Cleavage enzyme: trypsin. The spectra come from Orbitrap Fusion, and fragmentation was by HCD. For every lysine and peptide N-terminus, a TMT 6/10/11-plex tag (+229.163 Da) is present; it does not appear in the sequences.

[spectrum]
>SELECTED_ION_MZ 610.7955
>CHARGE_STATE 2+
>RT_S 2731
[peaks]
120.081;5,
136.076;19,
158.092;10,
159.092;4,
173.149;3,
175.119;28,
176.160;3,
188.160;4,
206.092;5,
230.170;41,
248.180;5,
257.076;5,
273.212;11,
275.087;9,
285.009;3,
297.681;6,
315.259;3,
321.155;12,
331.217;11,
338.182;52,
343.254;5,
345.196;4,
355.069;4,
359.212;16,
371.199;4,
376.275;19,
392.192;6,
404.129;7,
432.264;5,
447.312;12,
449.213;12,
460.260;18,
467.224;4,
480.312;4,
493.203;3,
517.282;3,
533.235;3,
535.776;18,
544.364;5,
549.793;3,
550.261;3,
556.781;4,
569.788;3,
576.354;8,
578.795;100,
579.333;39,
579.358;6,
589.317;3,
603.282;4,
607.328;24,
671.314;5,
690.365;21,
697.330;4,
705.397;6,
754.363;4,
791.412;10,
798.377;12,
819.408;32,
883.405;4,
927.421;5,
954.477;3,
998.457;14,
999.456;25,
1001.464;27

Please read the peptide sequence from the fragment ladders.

The precursor sits at m/z 610.7955 with charge 2+, so the neutral mass is 1219.576 Da.

y ladder, starting at 19.018 for water plus a proton, read from the C-terminus:
y1 175.119: +156.101 = R
y2 338.182: +163.063 = Y
y3 467.224: +129.042 = E
MH+ exceeds the last y ion by 753.36, corresponding to an open gap

The b ladder begins at 1.007 (a proton) and is read from the N-terminus:
b1 359.212: +358.205 = E with the terminal +229.16
b2 460.260: +101.048 = T
b3 607.328: +147.068 = F
b4 754.363: +147.035 = M(+15.99)
b5 883.405: +129.042 = E
Step from the final b ion to the whole peptide (MH+ - H2O): 319.17 = possibly R + Y (order not shown)

We match the spectrum to ETFM[+15.9949]EYR, calculated mass 1219.575 Da.

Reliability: high
Marked peaks: 578.795 precursor-CH4SO(2+), 338.182 y2, 230.170 tag ion, 579.333 a3, 819.408 b5-CH4SO, 175.119 y1, 607.328 b3, 690.365 b4-CH4SO, 136.076 imm. Y, 460.260 b2, 359.212 b1, 321.155 y2-NH3, 449.213 y3-H2O, 798.377 y6-CH4SO, 331.217 a1, 158.092 y1-NH3, 432.264 a2, 120.081 imm. F, 754.363 b4, 467.224 y3, 697.330 y5-CH4SO, 883.405 b5, 550.261 y4-CH4SO, 589.317 b3-H2O